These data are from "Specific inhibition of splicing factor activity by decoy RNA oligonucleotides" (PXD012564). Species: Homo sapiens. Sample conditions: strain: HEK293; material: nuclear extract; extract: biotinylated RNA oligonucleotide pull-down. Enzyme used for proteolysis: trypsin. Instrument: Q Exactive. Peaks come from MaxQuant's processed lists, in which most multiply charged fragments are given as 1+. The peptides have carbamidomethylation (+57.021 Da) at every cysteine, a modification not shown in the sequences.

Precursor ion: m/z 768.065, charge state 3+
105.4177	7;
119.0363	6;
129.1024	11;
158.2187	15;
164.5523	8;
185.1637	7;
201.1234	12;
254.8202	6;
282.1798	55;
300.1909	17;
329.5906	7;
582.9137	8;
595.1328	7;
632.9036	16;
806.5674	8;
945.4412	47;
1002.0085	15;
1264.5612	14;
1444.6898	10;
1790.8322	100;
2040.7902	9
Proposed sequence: LSVLVDDYQMDFHPSPVVLK
Certainty: possible, 60%
Next best: nothing close
Observed mass: 2301.173 Da
What each peak is: 129.1024 [y1-H2O+], 201.1234 [b2+], 282.1798 [b3-H2O+], 300.1909 [b3+], 945.4412 [y16++], 1002.0085 [y17++], 1790.8322 [y15+]